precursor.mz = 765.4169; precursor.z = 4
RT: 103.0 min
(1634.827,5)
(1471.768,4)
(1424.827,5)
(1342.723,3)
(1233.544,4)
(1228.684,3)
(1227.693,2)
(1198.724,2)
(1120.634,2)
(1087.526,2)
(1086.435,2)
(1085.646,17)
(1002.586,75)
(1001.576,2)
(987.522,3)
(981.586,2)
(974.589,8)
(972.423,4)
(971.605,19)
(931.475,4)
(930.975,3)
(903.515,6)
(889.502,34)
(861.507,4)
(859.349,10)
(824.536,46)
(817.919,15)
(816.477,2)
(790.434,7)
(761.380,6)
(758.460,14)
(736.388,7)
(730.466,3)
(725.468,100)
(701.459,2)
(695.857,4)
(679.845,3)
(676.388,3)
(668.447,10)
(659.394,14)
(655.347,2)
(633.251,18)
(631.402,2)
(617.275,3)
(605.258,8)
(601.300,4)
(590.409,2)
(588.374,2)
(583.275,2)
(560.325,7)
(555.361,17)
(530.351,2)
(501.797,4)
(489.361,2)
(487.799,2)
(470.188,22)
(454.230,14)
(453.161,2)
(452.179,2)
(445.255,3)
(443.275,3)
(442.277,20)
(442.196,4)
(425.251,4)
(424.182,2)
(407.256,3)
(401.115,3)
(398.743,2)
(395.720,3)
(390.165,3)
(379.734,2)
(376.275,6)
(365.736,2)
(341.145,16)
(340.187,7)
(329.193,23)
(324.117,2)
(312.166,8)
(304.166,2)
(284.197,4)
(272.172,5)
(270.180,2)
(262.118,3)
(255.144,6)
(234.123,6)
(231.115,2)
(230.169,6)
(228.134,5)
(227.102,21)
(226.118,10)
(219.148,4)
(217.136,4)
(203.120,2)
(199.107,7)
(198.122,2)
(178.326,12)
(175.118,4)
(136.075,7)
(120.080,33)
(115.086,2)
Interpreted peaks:
175.118: y1
272.172: y2
329.193: y3
442.277: y4
555.361: y5
668.447: y6
725.468: y7
824.536: y8
971.605: y9
1085.646: y10
1198.724: y11
1424.827: y13
659.394: b4
758.460: b5
379.734: b5^2
889.502: b6
445.255: b6^2
1002.586: b7
501.797: b7^2
1227.693: b9
1342.723: b10
1471.768: b11
736.388: b11^2
1634.827: b12
817.919: b12^2
930.975: b14^2
255.144: y2-17
312.166: y3-17
425.251: y4-17
631.402: a4
730.466: a5
861.507: a6
974.589: a7
198.122: internal PQ-28
199.107: internal PE-28
203.120: internal VM-28
226.118: internal PQ
227.102: internal PE
228.134: internal IN
231.115: internal VM
234.123: internal NF-28
262.118: internal NF
270.180: internal VGL
284.197: internal GLL
304.166: internal FVG
340.187: internal PEI
341.145: internal PQD
390.165: internal EYP
454.230: internal IPQD
470.188: internal PQDE
560.325: internal SDK(+229.16)
588.374: internal K(+229.16)VM
601.300: internal PEINF
633.251: internal PQDEY
701.459: internal K(+229.16)VMI
120.080: immonium F
136.075: immonium Y
230.169: cleaved tag
931.475: b14^2 13C
Sequences that fit:
  VSDK(+229.16)VMIPQDEYPEINFVGLLIGPR	0.99
Formula: C137[13C]4H225N32[15N]O40S | Precursor error: -0.9 ppm | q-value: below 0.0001 | From protein: Splicing factor 1 (SF1, Q15637) | Residues: 136-160 | Measured neutral mass: 3057.638 Da | Order not shown by the fragments: V1-K4, P8-Q9, P13-E14

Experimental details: Taxon: Homo sapiens. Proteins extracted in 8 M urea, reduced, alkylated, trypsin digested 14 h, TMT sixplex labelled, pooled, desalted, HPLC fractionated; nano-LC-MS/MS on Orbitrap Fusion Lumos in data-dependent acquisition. Sample details: material: cultured cells. Protease: trypsin. Measured on Orbitrap Fusion Lumos (HCD).